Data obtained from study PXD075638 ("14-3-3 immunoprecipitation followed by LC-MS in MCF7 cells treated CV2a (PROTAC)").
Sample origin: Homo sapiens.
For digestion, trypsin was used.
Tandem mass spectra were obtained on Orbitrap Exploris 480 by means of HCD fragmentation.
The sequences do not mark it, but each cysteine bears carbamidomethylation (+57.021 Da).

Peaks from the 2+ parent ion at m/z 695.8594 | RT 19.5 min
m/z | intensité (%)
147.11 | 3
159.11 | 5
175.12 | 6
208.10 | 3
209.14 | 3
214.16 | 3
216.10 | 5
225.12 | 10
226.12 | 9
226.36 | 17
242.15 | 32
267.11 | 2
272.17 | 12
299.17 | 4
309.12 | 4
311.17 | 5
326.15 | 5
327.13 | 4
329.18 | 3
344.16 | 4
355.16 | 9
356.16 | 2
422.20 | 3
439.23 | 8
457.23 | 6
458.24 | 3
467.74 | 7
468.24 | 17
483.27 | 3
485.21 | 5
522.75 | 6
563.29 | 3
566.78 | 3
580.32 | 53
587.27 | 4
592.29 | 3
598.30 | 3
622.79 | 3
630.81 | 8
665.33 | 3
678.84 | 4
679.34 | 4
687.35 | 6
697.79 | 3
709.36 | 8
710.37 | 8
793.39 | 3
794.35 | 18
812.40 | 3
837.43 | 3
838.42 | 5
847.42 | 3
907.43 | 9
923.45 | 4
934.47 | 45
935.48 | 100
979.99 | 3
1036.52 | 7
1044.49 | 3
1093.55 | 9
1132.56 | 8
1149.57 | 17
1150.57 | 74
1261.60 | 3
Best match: LQGGTPQEPPNPR (0.99)
Formula: C59H95N19O20
Theoretical neutral mass: 1389.7001 Da
Precursor mass error: +3.0 ppm
Share of listed intensity explained: 39%
Backbone bonds with an ion: 9 of 12
From protein: Kinesin light chain 2 (KLC2, Q9H0B6)
Location: 564-576
Taxon: Homo sapiens
Neutral mass: 1389.704 Da
Residues the ladder does not order: L1-Q2, G4-T5, P10-N11
Fragment ions: y5 580.32, y8 934.47, b2 242.15, y11 1149.57, y2 272.17, b2-NH3 225.12, internal-PQ 226.12, internal-PQE 355.16, y6 709.36, b5-H2O 439.23, y8^2 467.74, y1 175.12, p-NH3^2 687.35, internal-GGT 216.10, internal-QGGT 344.16, b3 299.17, y7 837.43, y5-NH3 563.29, y4 483.27, b7-NH3 665.33, b8-H2O 793.39, a2 214.16